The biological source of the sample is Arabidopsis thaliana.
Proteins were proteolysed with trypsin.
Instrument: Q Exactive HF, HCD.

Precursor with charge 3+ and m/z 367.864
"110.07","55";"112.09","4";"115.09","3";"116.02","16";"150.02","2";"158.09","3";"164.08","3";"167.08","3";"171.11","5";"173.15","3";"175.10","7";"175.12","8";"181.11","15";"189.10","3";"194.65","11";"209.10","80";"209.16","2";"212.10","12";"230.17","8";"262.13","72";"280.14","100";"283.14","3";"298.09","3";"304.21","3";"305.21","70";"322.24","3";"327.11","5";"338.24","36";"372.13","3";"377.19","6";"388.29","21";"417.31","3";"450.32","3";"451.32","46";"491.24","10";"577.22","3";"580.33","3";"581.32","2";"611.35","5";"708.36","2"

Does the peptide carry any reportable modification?
Reportable modification: yes; carbamidomethylation on C6 and a TMTpro tag on K7.

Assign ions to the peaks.
451.32 is y1, 611.35 is y2, 209.10 is b2, 280.14 is b3, 377.19 is b4, 189.10 is b4^2, 491.24 is b5, 708.36 is y3-NH3, 262.13 is b3-H2O, 181.11 is a2, 212.10 is int(PN), 283.14 is int(APN), 372.13 is int(PNC(+57.02)), 110.07 is imm(H), 305.21 is cleaved tag

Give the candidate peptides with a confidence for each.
{"HAAPNC(+57.02)K(+304.21)": 0.95}

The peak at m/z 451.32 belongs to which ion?
The ion observed at m/z 451.32 is y1. It represents the last residue (K), charge 1+.

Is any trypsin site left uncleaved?
Count: 0.

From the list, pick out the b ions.
b2, b3, b4 and b5.

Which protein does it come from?
Malate dehydrogenase 1, cytoplasmic (MDH1, P93819), residues 120 to 126 (shared; other genes: 7).